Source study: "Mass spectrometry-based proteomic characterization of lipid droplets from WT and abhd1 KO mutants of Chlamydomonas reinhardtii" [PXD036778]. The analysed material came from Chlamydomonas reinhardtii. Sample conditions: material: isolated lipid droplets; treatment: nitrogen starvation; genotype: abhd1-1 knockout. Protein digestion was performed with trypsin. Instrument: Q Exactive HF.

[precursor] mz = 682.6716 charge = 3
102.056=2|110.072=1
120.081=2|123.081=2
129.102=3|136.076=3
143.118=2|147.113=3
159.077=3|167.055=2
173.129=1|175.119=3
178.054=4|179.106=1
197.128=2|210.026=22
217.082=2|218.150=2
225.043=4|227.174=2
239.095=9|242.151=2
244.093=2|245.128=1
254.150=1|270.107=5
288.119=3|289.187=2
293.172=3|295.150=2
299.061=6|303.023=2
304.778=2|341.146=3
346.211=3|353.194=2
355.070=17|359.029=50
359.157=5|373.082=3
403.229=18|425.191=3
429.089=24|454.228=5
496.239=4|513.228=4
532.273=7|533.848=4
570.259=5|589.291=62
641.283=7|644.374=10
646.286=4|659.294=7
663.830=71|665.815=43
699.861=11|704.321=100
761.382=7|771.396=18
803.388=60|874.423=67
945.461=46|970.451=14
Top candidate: ASEAATGALSEIAAVDGEGGAAK (near certain)
Modifications: none | Calculated mass: 2044.9913 Da | Precursor mass error: +0.8 ppm | Cleavages seen: 15 of 22 | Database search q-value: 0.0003 | Species: Chlamydomonas reinhardtii | Measured neutral mass: 2044.993 Da | Order taken from the database: A1-S2, A5-A8, L9-I12
Assignments: 704.321 (y8), 874.423 (y10), 589.291 (y7), 803.388 (y9), 945.461 (y11), 403.229 (y5), 970.451 (b11-H2O), 659.294 (b8), 532.273 (y6), 641.283 (b8-H2O), 270.107 (b3-H2O), 359.157 (b4), 513.228 (b6-H2O), 159.077 (b2), 288.119 (b3), 341.146 (b4-H2O), 147.113 (y1), 129.102 (y1-H2O), 346.211 (y4), 244.093 (int. GEG), 289.187 (y3), 217.082 (int. SE), 295.150 (y7++), 218.150 (y2), 242.151 (int. GAL), 102.056 (immonium E)